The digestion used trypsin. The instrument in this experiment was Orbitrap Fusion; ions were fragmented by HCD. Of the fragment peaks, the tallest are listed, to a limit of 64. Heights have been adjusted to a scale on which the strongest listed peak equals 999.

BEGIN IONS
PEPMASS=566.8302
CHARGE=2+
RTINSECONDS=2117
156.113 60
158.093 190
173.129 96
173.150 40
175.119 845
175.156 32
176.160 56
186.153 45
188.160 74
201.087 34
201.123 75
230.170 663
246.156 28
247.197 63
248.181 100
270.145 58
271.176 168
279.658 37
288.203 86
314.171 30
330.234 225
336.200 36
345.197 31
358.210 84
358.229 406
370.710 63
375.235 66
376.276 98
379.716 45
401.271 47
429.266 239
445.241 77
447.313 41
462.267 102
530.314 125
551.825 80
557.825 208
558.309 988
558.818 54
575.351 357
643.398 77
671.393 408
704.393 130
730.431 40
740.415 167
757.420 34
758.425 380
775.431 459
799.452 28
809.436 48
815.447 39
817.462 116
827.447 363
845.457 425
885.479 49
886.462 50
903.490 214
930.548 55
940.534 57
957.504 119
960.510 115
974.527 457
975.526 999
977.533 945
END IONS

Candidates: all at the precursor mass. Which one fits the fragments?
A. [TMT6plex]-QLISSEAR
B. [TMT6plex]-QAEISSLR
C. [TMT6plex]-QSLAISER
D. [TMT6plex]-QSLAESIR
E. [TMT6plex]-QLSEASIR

Candidate B, [TMT6plex]-QAEISSLR.

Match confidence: confident, 99%
Ion assignments: 158.09 (y(1)-NH3); 173.13 (internal IS-CO); 175.12 (y(1)); 201.09 (internal AE); 201.12 (internal IS); 230.17 (whole tag); 271.18 (y(2)-NH3); 288.20 (y(2)); 314.17 (internal AEI); 330.23 (a(1)); 358.21 (y(3)-NH3); 358.23 (b(1)); 375.24 (y(3)); 401.27 (a(2)); 429.27 (b(2)); 445.24 (y(4)-NH3); 462.27 (y(4)); 530.31 (a(3)); 557.83 (p-H2O++); 558.31 (b(3)); 575.35 (y(5)); 643.40 (a(4)); 671.39 (b(4)); 704.39 (y(6)); 730.43 (a(5)); 740.42 (b(5)-H2O); 757.42 (y(7)-H2O); 758.43 (b(5)); 775.43 (y(7)); 817.46 (a(6)); 827.45 (b(6)-H2O); 845.46 (b(6)); 940.53 (b(7)-H2O)